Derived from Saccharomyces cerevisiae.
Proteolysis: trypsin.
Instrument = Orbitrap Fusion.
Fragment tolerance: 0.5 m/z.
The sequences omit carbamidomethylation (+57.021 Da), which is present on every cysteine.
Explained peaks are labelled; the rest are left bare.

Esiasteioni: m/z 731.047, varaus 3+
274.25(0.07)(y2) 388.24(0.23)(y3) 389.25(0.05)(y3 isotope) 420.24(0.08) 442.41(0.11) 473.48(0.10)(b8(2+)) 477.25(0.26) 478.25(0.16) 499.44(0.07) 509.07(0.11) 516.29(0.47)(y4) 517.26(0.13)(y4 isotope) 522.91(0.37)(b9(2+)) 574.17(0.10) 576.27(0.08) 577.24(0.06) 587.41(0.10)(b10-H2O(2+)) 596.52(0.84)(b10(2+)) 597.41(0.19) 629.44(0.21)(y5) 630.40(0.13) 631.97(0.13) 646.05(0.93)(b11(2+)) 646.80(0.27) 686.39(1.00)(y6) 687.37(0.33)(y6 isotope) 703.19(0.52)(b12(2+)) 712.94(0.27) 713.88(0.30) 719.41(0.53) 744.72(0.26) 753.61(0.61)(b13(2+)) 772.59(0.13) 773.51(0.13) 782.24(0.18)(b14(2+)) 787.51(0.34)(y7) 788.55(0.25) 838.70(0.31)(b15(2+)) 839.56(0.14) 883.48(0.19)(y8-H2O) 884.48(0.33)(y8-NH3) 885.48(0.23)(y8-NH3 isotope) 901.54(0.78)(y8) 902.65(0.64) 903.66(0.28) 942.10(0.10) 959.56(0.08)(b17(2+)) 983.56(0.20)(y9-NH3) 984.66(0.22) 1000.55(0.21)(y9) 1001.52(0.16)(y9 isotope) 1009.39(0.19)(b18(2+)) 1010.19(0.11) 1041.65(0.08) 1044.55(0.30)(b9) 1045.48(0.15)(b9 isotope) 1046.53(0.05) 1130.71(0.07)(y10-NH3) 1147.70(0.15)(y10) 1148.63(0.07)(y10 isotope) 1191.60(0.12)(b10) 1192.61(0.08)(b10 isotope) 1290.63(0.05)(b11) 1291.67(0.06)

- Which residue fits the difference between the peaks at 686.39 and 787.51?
  Difference 101.12, in line with threonine (T) (residue mass 101.05).

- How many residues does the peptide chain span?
  Its length is 19 residues.

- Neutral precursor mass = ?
  Multiplying (m/z − 1.00728) by 3 gives a neutral mass of 2190.119 Da.

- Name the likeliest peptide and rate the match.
  ELEHLHDAVFVNTGLQNVR 99%

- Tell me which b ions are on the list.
  b8, b9, b10, b11, b12, b13, b14, b15, b17 and b18.